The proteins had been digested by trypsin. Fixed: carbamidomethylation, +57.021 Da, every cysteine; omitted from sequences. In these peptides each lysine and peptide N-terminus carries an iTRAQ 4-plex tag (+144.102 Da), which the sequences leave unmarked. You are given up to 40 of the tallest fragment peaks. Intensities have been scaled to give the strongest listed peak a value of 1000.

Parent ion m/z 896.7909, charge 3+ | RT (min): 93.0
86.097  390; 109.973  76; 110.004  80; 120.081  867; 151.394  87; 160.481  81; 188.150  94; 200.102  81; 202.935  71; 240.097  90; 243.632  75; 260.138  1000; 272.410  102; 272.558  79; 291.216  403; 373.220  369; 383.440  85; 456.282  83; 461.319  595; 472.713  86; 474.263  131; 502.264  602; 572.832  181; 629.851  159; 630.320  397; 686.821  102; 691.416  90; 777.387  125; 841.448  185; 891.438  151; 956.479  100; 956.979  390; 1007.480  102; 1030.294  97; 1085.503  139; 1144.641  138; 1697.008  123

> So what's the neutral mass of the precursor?
2687.351 Da, which is the difference m/z − 1.00728 multiplied by 3.

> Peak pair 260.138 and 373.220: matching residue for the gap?
The gap comes to 113.082. The residue that fits is leucine or isoleucine (L/I), residue mass 113.084.

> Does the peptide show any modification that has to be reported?
No.

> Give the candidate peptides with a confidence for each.
DIEQFTEFFENPAFRPDGLK [confident]

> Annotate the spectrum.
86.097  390 L/I immonium; 109.973  76 unknown; 110.004  80 unknown; 120.081  867 F immonium; 151.394  87 unknown; 160.481  81 unknown; 188.150  94 unknown; 200.102  81 unknown; 202.935  71 unknown; 240.097  90 unknown; 243.632  75 unknown; 260.138  1000 b1; 272.410  102 unknown; 272.558  79 unknown; 291.216  403 y1; 373.220  369 b2; 383.440  85 unknown; 456.282  83 unknown; 461.319  595 y3; 472.713  86 unknown; 474.263  131 a3; 502.264  602 b3; 572.832  181 y9++; 629.851  159 y10++; 630.320  397 b4; 686.821  102 unknown; 691.416  90 unknown; 777.387  125 b5; 841.448  185 y13++; 891.438  151 unknown; 956.479  100 y15++; 956.979  390 unknown; 1007.480  102 b7; 1030.294  97 unknown; 1085.503  139 unknown; 1144.641  138 y9; 1697.008  123 unknown

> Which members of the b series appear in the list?
b1, b2, b3, b4, b5 and b7.

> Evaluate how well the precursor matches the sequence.
The calculated m/z comes out at 896.7898, for an error of +1.3 ppm.

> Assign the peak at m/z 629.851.
Identity of m/z 629.851: y10++ - the last 10 residues (NPAFRPDGLK), charge 2+.

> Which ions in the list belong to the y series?
y1, y3, y9, y10, y13 and y15.